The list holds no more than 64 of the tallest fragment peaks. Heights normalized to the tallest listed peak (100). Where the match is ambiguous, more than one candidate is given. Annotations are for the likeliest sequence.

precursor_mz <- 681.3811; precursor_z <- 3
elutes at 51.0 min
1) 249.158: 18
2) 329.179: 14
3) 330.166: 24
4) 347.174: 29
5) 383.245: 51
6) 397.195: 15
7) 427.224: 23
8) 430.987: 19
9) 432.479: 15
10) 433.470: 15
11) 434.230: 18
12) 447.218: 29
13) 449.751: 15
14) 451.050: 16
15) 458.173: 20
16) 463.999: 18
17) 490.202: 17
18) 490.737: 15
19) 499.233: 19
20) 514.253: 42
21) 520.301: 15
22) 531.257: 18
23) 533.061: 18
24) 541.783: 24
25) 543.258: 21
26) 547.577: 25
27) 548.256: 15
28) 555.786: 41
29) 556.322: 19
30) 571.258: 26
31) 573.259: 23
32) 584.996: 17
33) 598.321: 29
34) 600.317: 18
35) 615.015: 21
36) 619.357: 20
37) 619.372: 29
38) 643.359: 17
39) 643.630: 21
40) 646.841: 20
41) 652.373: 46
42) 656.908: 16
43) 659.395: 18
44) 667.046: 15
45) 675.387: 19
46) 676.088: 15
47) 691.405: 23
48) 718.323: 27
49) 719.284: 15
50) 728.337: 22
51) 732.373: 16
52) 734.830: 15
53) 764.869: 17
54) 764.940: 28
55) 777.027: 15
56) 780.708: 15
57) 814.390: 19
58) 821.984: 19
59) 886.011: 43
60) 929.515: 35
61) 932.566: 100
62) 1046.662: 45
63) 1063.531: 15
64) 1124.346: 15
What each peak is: {"y3 +HVK": 383.245, "y4 +H": 520.301, "y5 +V": 619.372, "y8 +VTI": 932.566, "y12^2": 691.405, "y13^2 +F": 764.940, "y15^2 +EL": 886.011, "y16^2 +S": 929.515, "y17^3 +P": 652.373, "b5": 514.253, "b9^2": 499.233, "b10^2 +I": 555.786, "b9-NH3^2": 490.737, "b12-H2O^2": 646.841, "parent-H2O^3": 675.387, "int. SEL": 330.166, "int. FAQ": 347.174, "int. PSEL": 427.224}
Proposed peptide: SPSELFAQHIVTIVHHVK, secure
Modified residues: none
Chemical formula: C94H148N26O25
Calculated mass: 2041.1109 Da
Intensity explained: 41%
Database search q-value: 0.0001
Neutral mass: 2041.121 Da
Order not fixed by the main ion series: E4-L5, A7-H9, V11-I13, H16-K18

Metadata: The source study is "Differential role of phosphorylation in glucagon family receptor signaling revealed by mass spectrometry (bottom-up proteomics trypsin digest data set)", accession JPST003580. The sample analysed here came from Homo sapiens. Recorded for this sample: strain: FreeStyle 293-F; material: cells; treatment: glucagon (1-29); dose: 1 µM; time: 10 min. Proteins were subjected to digestion with trypsin.